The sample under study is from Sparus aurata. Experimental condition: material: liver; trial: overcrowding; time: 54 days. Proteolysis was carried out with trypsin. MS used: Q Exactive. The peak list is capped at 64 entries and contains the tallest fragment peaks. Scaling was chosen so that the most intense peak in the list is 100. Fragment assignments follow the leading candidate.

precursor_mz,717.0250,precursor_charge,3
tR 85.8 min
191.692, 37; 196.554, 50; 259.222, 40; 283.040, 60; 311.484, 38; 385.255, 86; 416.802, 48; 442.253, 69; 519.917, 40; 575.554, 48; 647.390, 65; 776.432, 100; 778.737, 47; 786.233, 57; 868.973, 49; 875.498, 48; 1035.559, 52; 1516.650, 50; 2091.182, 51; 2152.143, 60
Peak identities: 385.255 = y3 +PLR | 647.390 = y5 +YV | 776.432 = y6 +E | 875.498 = y7 +V
Peptide matches:
1. HVESYLGSDQTGVEYVPLR (confidence 60%)
Measured neutral mass: 2148.053 Da